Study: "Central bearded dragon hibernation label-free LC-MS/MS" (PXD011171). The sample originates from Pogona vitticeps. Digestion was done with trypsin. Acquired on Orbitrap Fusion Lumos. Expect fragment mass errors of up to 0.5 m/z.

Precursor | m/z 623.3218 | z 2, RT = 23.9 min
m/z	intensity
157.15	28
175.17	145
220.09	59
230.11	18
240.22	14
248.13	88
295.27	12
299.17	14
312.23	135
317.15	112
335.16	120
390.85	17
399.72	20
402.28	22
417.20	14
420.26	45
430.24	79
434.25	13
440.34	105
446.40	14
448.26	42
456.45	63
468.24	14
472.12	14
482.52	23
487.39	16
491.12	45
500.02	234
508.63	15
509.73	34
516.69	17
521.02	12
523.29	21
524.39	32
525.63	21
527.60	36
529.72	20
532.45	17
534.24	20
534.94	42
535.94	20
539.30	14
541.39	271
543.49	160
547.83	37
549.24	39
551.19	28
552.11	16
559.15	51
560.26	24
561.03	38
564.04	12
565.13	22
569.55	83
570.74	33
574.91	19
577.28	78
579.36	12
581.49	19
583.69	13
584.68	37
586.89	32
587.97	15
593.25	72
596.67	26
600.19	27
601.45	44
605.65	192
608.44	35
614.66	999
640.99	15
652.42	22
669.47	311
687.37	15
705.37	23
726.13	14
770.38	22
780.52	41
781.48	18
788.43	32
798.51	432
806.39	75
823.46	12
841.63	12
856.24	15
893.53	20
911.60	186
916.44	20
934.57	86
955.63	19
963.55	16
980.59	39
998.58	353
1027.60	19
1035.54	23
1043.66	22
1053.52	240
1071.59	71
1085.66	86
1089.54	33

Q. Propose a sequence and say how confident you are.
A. C[+57.0215]SSLEKTKHR
Confidence in the match: 99%

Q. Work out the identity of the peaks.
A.
157.15	y1-H2O
175.17	y1
220.09	a2
248.13	b2
312.23	y2
317.15	b3-H2O
335.16	b3
420.26	a4
430.24	b4-H2O
440.34	y3
448.26	b4
456.45	y7++
500.02	y8++
523.29	y4-H2O
524.39	y4-NH3
541.39	y4
543.49	y9++
549.24	a5
577.28	b5
614.66	prec-H2O++
652.42	y5-NH3
669.47	y5
705.37	b6
780.52	y6-H2O
788.43	b7-H2O
798.51	y6
806.39	b7
911.60	y7
916.44	b8-H2O
934.57	b8
980.59	y8-H2O
998.58	y8
1053.52	b9-H2O
1071.59	b9
1085.66	y9

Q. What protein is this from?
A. Myosin-15 isoform X1 (MYH15, A0ABM5FX89), residues 1411 to 1420; it is shared, with other genes numbering 3.

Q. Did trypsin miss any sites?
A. Missed after K6 and K8; count 2.

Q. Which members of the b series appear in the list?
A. b2, b3, b4, b5, b6, b7, b8 and b9.

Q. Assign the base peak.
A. Identity of m/z 614.66: prec-H2O++ - the whole peptide after loss of water.